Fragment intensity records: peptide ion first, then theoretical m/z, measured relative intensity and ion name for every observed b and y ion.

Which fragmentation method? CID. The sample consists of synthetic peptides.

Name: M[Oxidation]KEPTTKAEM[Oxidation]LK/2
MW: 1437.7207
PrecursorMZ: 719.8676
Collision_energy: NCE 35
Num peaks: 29
260.197 1 y2
276.138 17 b2
352.668 1 b6(2+)
368.207 1 y6(2+)
405.180 42 b3
407.232 5 y3
469.255 1 y8(2+)
502.233 2 b4
516.755 1 b9(2+)
517.781 3 y9(2+)
536.275 4 y4
582.302 5 y10(2+)
590.273 2 b10(2+)
603.281 3 b5
607.312 8 y5
646.350 2 y11(2+)
646.815 9 b11(2+)
704.328 7 b6
735.407 4 y6
832.423 3 b7
836.455 4 y7
903.460 2 b8
937.502 4 y8
1032.503 8 b9
1034.555 100 y9
1163.598 22 y10
1179.538 3 b10
1291.693 1 y11
1292.622 2 b11

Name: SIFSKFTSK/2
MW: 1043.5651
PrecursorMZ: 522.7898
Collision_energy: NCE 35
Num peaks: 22
147.113 1 y1
201.123 12 b2
234.145 2 y2
282.163 1 b5(2+)
305.682 1 y5(2+)
335.193 3 y3
348.192 4 b3
349.198 1 y6(2+)
406.221 1 b7(2+)
422.732 100 y7(2+)
435.224 2 b4
449.737 1 b8(2+)
479.274 6 y8(2+)
482.261 11 y4
563.319 2 b5
610.356 7 y5
697.388 24 y6
710.387 2 b6
811.435 2 b7
844.456 63 y7
898.467 2 b8
957.540 1 y8

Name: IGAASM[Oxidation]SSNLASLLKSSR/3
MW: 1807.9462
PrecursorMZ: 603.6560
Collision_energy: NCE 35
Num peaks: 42
171.113 1 b2
175.095 1 y3(2+)
175.119 1 y1
239.143 1 y4(2+)
242.150 7 b3
262.151 1 y2
313.187 4 b4
349.183 4 y3
352.227 1 y6(2+)
395.743 4 y7(2+)
400.219 1 b5
431.261 2 y8(2+)
477.278 5 y4
487.803 3 y9(2+)
544.825 7 y10(2+)
547.254 23 b6
588.341 19 y11(2+)
590.362 6 y5
631.857 27 y12(2+)
634.286 2 b7
703.446 3 y6
705.375 20 y13(2+)
721.319 1 b8
730.893 1 b15(2+)
748.891 100 y14(2+)
774.409 5 b16(2+)
784.409 51 y15(2+)
790.478 7 y7
817.925 2 b17(2+)
819.928 23 y16(2+)
835.361 2 b9
848.438 33 y17(2+)
861.515 3 y8
948.445 1 b10
974.599 1 y9
1019.483 1 b11
1088.642 2 y10
1106.515 1 b12
1175.674 1 y11
1219.599 1 b13
1262.706 1 y12
1332.683 1 b14

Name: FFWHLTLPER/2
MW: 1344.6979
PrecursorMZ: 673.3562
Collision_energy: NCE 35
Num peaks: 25
295.144 6 b2
304.162 1 y2
308.177 1 y5(2+)
364.719 1 y6(2+)
366.187 1 b5(2+)
401.214 36 y3
433.248 26 y7(2+)
473.253 1 b7(2+)
481.223 5 b3
514.298 26 y4
521.779 1 b8(2+)
526.288 52 y8(2+)
586.300 1 b9(2+)
599.822 8 y9(2+)
615.346 100 y5
618.282 24 b4
728.430 82 y6
731.366 42 b5
832.414 13 b6
865.489 52 y7
945.498 18 b7
1042.551 1 b8
1051.568 14 y8
1171.594 7 b9
1198.637 1 y9

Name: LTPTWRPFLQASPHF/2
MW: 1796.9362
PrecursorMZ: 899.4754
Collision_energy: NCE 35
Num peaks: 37
303.145 6 y2
312.192 1 b3
400.198 17 y3
400.208 17 y7(2+)
413.239 1 b4
487.230 4 y4
500.274 1 b8(2+)
522.269 1 y9(2+)
558.267 4 y5
599.319 1 b5
600.320 1 y10(2+)
620.846 1 b10(2+)
686.326 3 y6
693.359 2 y11(2+)
699.880 2 b12(2+)
743.883 1 y12(2+)
748.406 2 b13(2+)
755.420 12 b6
792.410 100 y13(2+)
799.410 5 y7
816.936 38 b14(2+)
842.933 5 y14(2+)
852.473 1 b7
946.478 1 y8
999.541 3 b8
1043.531 16 y9
1112.625 10 b9
1199.632 7 y10
1240.684 10 b10
1311.721 15 b11
1385.711 2 y11
1398.753 54 b12
1486.759 1 y12
1495.806 3 b13
1583.812 5 y13
1632.865 1 b14
1684.859 1 y14

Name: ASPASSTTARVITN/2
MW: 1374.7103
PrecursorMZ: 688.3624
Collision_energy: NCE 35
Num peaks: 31
234.108 19 y2
256.129 2 b3
327.166 3 b4
347.193 6 y3
387.727 1 y7(2+)
414.198 3 b5
438.251 1 y8(2+)
446.261 5 y4
465.736 4 b10(2+)
501.230 5 b6
515.270 12 b11(2+)
525.283 1 y10(2+)
571.812 36 b12(2+)
602.278 15 b7
602.362 15 y5
609.328 100 y12(2+)
622.336 41 b13(2+)
652.844 4 y13(2+)
673.399 12 y6
703.326 2 b8
774.363 17 b9
774.447 17 y7
875.495 10 y8
930.464 18 b10
962.527 10 y9
1029.532 29 b11
1049.559 10 y10
1120.596 1 y11
1142.616 77 b12
1217.648 2 y12
1243.664 4 b13

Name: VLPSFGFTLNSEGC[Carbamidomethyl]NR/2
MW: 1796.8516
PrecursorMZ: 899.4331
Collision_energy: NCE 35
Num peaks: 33
289.162 1 y2
310.213 1 b3
397.245 1 b4
449.193 1 y3
475.211 1 y8(2+)
506.214 3 y4
525.735 1 y9(2+)
544.313 1 b5
599.269 1 y10(2+)
601.334 1 b6
627.780 1 y11(2+)
635.257 2 y5
701.314 1 y12(2+)
722.289 4 y6
748.403 3 b7
793.357 100 y14(2+)
836.332 8 y7
849.451 4 b8
849.899 4 y15(2+)
949.416 4 y8
962.535 4 b9
1050.463 6 y9
1076.578 2 b10
1163.609 1 b11
1197.532 3 y10
1254.553 8 y11
1292.652 2 b12
1349.674 1 b13
1401.622 2 y12
1488.654 1 y13
1509.704 1 b14
1585.706 3 y14
1623.747 1 b15

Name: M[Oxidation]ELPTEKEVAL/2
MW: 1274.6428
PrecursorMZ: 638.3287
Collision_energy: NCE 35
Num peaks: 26
203.139 15 y2
277.085 20 b2
280.176 1 y5(2+)
302.207 3 y3
390.169 69 b3
395.221 1 y7(2+)
423.207 1 b7(2+)
431.250 1 y4
443.748 3 y8(2+)
487.222 2 b4
487.729 15 b8(2+)
500.290 7 y9(2+)
537.263 40 b9(2+)
559.345 30 y5
572.781 100 b10(2+)
588.270 6 b5
688.388 1 y6
717.312 22 b6
789.435 1 y7
845.407 3 b7
886.488 80 y8
974.450 13 b8
999.572 9 y9
1073.518 52 b9
1128.615 1 y10
1144.555 7 b10

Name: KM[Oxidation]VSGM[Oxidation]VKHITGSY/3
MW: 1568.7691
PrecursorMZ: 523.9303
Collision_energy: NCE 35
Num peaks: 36
182.081 26 y1
188.107 1 b3(2+)
260.133 1 b5(2+)
269.113 14 y2
276.138 2 b2
326.135 6 y3
333.651 4 b6(2+)
339.166 1 y6(2+)
375.206 1 b3
383.185 1 b7(2+)
403.214 3 y7(2+)
427.182 14 y4
447.233 1 b8(2+)
452.748 52 y8(2+)
462.238 4 b4
519.260 1 b5
540.266 12 y5
554.776 1 y10(2+)
572.304 32 b10(2+)
598.292 5 y11(2+)
622.828 47 b11(2+)
647.827 8 y12(2+)
651.339 35 b12(2+)
666.295 5 b6
677.325 23 y6
694.855 100 b13(2+)
721.344 47 y13(2+)
765.363 4 b7
805.420 3 y7
893.458 1 b8
904.489 2 y8
1030.517 1 b9
1051.524 1 y9
1108.546 1 y10
1143.601 1 b10
1195.578 1 y11

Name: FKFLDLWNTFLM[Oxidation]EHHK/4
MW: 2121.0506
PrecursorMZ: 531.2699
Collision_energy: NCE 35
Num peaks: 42
184.096 1 y4(3+)
211.119 1 y3(2+)
212.123 1 b3(2+)
233.108 1 y5(3+)
276.171 4 b2
284.172 1 y2
319.825 1 y7(3+)
326.179 4 b5(2+)
353.508 1 y8(3+)
382.721 16 b6(2+)
391.522 4 y9(3+)
405.700 3 y6(2+)
421.231 1 y3
423.239 1 b3
453.549 32 y10(3+)
475.760 26 b7(2+)
479.234 14 y7(2+)
491.243 9 y11(3+)
536.323 3 b4
550.273 1 y4
567.280 1 y13(3+)
583.306 4 b9(2+)
586.779 100 y9(2+)
613.636 1 b14(3+)
651.350 12 b5
656.840 1 b10(2+)
659.001 1 y15(3+)
659.322 3 b15(3+)
679.819 44 y10(2+)
697.309 1 y5
736.361 7 y11(2+)
764.434 20 b6
786.900 1 b12(2+)
793.875 1 y12(2+)
810.393 1 y6
850.417 1 y13(2+)
851.421 1 b13(2+)
923.951 1 y14(2+)
950.513 2 b7
1058.509 1 y8
1064.556 1 b8
1165.604 1 b9

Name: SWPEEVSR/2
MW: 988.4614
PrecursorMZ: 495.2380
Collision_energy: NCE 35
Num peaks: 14
175.119 1 y1
245.635 1 y4(2+)
262.151 1 y2
274.119 53 b2
358.682 43 y6(2+)
361.219 1 y3
371.171 1 b3
451.722 1 y7(2+)
490.262 1 y4
619.305 1 y5
629.257 1 b5
716.357 100 y6
728.325 1 b6
815.357 1 b7

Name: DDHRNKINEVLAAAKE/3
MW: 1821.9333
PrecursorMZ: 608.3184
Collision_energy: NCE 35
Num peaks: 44
184.564 1 b3(2+)
231.061 1 b2
245.137 3 y5(2+)
276.155 7 y2
319.636 1 b5(2+)
347.193 4 y3
351.213 1 y7(2+)
368.120 2 b3
383.683 5 b6(2+)
418.230 5 y4
440.225 12 b7(2+)
472.756 1 y9(2+)
489.267 12 y5
497.247 7 b8(2+)
524.221 3 b4
529.298 2 y10(2+)
561.768 8 b9(2+)
593.346 4 y11(2+)
602.351 8 y6
611.302 1 b10(2+)
638.264 4 b5
650.367 5 y12(2+)
667.844 15 b11(2+)
701.419 9 y7
703.363 19 b12(2+)
728.418 3 y13(2+)
738.881 41 b13(2+)
766.359 17 b6
774.400 100 b14(2+)
796.947 2 y14(2+)
830.462 8 y8
838.447 29 b15(2+)
854.460 2 y15(2+)
879.443 2 b7
944.505 9 y9
993.486 1 b8
1057.589 2 y10
1122.529 1 b9
1185.684 1 y11
1221.597 1 b10
1299.727 1 y12
1334.681 1 b11
1405.718 1 b12
1476.755 1 b13